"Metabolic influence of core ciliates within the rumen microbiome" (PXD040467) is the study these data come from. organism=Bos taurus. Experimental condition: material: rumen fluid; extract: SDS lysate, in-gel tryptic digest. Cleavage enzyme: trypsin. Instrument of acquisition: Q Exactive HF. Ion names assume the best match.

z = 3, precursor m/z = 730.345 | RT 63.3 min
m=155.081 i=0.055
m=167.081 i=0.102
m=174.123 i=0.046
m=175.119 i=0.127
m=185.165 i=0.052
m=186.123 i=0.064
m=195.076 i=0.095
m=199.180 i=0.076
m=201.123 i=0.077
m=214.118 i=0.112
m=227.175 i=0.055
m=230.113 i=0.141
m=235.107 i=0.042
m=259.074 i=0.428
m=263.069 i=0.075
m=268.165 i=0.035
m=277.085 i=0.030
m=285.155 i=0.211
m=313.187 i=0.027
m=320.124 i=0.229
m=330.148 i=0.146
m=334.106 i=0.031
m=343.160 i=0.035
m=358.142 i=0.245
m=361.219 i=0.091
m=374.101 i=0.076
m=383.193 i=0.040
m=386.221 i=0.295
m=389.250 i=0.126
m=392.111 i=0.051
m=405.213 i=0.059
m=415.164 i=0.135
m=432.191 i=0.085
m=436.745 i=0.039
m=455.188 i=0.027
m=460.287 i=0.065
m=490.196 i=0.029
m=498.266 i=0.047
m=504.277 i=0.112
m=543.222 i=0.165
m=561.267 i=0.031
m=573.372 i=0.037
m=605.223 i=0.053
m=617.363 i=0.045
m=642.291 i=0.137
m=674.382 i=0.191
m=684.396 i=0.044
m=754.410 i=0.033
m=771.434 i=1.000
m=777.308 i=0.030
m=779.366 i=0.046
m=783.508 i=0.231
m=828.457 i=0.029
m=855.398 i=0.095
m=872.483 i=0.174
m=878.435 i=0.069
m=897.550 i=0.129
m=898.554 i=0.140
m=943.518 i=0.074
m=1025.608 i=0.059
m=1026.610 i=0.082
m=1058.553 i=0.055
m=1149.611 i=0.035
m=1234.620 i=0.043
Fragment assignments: 175.119 y1 +R, 389.250 y3 +LT, 504.277 y4 +D, 617.363 y5 +I, 674.382 y6 +G, 771.434 y7 +P, 386.221 y7++, 872.483 y8 +T, 436.745 y8++, 943.518 y9 +A, 1058.553 y10 +D, 259.074 b2 +[-17.0265]-QM[+15.9949], 358.142 b3 +V, 415.164 b4 +G, 543.222 b5 +Q, 642.291 b6 +V, 855.398 b8 +NV, 186.123 y3-H2O++, 754.410 y7-NH3, 195.076 b2-CH4SO, 330.148 a3, 155.081 internal PG, 214.118 internal VN, 263.069 internal M[+15.9949]D, 268.165 internal PGI, 277.085 internal EM[+15.9949], 285.155 internal VGQ, 313.187 internal VNV, 334.106 internal M[+15.9949]DA, 343.160 internal NVE, 374.101 internal EM[+15.9949]D-H2O, 383.193 internal PGID, 392.111 internal EM[+15.9949]D, 432.191 internal M[+15.9949]VGQ, 490.196 internal NVEM[+15.9949]
Call: [-17.0265]-QM[+15.9949]VGQVNVEM[+15.9949]DATPGIDLTR (confidence 99%)
Modified residues: cyclisation to pyroglutamate on the N-terminus, oxidation on M2 and oxidation on M10 | Share of listed intensity explained: 68% | Bonds covered: 15 of 19 | Precursor neutral mass: 2188.013 Da